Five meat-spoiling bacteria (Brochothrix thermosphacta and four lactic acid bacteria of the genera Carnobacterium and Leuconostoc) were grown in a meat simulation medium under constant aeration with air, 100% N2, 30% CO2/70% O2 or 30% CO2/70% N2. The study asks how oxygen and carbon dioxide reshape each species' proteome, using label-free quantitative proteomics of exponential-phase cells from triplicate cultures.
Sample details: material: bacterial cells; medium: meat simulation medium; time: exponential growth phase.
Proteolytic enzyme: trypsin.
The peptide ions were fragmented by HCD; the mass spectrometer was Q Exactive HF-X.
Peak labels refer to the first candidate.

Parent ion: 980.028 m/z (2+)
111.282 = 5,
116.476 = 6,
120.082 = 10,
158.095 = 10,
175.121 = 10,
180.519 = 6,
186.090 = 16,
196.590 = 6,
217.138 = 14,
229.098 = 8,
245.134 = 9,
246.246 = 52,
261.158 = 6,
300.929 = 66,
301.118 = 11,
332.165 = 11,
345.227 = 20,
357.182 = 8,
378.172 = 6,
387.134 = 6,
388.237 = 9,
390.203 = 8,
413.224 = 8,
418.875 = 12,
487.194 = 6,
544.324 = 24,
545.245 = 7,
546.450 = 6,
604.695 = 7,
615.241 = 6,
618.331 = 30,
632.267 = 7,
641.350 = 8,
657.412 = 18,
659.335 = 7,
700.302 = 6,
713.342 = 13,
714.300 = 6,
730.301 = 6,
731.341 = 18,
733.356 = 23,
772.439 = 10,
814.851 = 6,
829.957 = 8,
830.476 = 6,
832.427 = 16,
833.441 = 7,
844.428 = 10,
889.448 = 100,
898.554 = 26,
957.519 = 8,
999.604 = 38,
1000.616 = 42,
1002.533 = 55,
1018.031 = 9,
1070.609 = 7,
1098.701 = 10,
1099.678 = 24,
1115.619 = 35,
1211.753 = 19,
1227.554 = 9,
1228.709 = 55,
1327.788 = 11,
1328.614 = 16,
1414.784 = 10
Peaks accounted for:
m/z 889.448: y9
m/z 1002.533: y10
m/z 1228.709: y12
m/z 1115.619: y11
m/z 618.331: y6
m/z 544.324: internal PFSVL
m/z 733.356: y7
m/z 345.227: y3
m/z 731.341: b7
m/z 186.090: b2
m/z 832.427: y8
m/z 217.138: internal PF-CO
m/z 713.342: b7-H2O
m/z 301.118: b3
m/z 332.165: internal PFS
m/z 1327.788: y13
m/z 1414.784: y14
m/z 772.439: y15-H2O^2
m/z 120.082: immonium F
m/z 844.428: b8
m/z 175.121: y1
m/z 158.095: a2
m/z 245.134: internal PF
m/z 829.957: y16^2
m/z 957.519: b9
m/z 1070.609: b10
m/z 632.267: b6
m/z 545.245: b5
m/z 615.241: b6-NH3
m/z 714.300: b7-NH3
Plausible peptides:
  GQDPFSVLLLGVDTGDLGR (very strong)
PTMs: none
Chemical formula: C86H139N23O29
Intensity explained: 54%
Backbone bonds with an ion: 13 of 18
From protein: LCP family protein (RAK27_08150, A0AAW9K4K3)
Protein's organism: Carnobacterium maltaromaticum
Observed mass: 1958.041 Da